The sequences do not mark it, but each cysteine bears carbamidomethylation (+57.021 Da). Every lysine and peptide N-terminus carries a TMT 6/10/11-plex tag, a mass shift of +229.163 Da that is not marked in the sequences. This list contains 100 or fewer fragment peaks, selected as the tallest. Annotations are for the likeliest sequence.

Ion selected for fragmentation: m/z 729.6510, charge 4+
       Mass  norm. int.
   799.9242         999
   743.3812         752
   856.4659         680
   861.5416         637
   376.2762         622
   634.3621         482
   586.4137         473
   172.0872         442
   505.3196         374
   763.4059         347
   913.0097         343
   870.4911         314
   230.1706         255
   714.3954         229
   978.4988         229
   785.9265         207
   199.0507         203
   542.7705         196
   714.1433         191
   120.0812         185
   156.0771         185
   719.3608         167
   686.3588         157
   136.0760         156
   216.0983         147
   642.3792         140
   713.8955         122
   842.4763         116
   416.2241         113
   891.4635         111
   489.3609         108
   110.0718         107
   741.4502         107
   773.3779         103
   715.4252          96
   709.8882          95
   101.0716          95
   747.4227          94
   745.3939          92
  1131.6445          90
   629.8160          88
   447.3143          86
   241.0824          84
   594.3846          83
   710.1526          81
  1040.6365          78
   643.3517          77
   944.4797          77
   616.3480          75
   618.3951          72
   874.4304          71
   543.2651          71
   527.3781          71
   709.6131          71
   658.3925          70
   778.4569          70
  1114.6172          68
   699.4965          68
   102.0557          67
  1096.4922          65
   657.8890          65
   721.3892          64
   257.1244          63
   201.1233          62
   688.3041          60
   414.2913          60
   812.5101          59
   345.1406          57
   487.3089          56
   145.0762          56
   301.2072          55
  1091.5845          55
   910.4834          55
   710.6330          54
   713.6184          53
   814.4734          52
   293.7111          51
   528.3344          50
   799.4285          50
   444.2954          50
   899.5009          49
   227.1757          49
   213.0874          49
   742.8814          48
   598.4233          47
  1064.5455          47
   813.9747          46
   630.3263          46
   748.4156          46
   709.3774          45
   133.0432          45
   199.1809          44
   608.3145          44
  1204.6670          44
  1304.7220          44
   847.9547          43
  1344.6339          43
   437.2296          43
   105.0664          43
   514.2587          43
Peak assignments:
y1 +K	376.28
y2 +E	505.32
y3 +E	634.36
y4 +E	763.41
y5 +Q	891.46
y6 +S	978.50
y7 +I	1091.58
y8 +L	1204.67
b1 +A	301.21
b8	1064.55
b10²⁺ +HG	629.82
b11²⁺ +L	686.36
b12²⁺ +N	743.38
b13²⁺ +I	799.92
b14²⁺ +I	856.47
b15²⁺ +L	913.01
y2-H2O	487.31
y3-H2O	616.35
y4-H2O	745.39
y5-NH3	874.43
y5-H2O²⁺	437.23
b14-NH3²⁺	847.95
internal II-CO	199.18
internal IS	201.12
internal SQ	216.10
internal II	227.18
internal SQE	345.14
imm Q	101.07
imm E	102.06
imm H	110.07
imm Y	136.08
intact tag	230.17
Top candidate: AYAEELASHGLNIILISQEEEK
Estimated probability: 99%
Modifications: only the fixed ones; Monoisotopic mass: 2914.5693 Da; Share of listed intensity explained: 48%; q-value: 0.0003; Source protein: Inactive hydroxysteroid dehydrogenase-like protein 1 (Hsdl1, Q4V8B7); Position in protein: 82-103; Protein's organism: Rattus norvegicus; Order taken from the database: Y2-S8, H9-G10

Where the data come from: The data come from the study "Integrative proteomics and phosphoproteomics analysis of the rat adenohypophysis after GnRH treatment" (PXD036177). Species: Rattus norvegicus. The protein sample was treated with trypsin for digestion. Instrument used: Q Exactive HF. Fragmentation used: HCD.